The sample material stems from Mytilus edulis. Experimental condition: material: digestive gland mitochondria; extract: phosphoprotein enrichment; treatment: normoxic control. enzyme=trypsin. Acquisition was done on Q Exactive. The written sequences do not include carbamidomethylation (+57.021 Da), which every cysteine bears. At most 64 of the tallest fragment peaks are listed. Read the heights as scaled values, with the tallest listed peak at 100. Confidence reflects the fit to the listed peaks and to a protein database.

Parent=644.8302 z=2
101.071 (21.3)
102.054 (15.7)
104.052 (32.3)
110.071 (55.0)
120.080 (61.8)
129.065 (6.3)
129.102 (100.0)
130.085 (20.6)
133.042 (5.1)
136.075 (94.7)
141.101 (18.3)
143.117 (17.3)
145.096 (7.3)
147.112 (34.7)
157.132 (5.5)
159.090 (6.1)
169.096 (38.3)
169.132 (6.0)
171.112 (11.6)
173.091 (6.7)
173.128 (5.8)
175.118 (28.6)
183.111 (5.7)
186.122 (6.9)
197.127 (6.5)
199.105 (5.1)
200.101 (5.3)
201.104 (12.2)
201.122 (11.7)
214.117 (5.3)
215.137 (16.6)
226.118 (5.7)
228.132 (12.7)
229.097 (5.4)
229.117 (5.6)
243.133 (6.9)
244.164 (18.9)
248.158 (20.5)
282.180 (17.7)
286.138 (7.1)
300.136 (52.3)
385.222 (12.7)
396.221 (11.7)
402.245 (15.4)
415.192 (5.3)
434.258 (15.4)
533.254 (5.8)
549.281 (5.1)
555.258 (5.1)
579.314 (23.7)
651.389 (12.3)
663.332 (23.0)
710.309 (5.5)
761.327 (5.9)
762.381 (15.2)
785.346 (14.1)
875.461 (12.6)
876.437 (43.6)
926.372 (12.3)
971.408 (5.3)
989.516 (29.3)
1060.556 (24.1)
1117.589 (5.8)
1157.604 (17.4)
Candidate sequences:
* MPAINVNDSVTK, 99%
Chemical formula: C54H93N15O19S
Theoretical neutral mass: 1287.6493 Da
Backbone bonds with an ion: 10 of 11
Protein match: Adenosylhomocysteinase (MEDL_3102, A0A8S3PV29)
Species: Mytilus edulis
Precursor neutral mass: 1287.646 Da
Order not fixed by the main ion series: S9-V10
What each peak is: y1-H2O = 129.102, b3 = 300.136, y8 = 876.437, y1 = 147.112, imm(M) = 104.052, y9 = 989.516, y10 = 1060.556, y11++ = 579.314, y6 = 663.332, y1-NH3 = 130.085, y2 = 248.158, PAI internal = 282.180, y11 = 1157.604, y4 = 434.258, y7 = 762.381, a2 = 201.104, PAIN internal = 396.221, b2 = 229.097, y5 = 549.281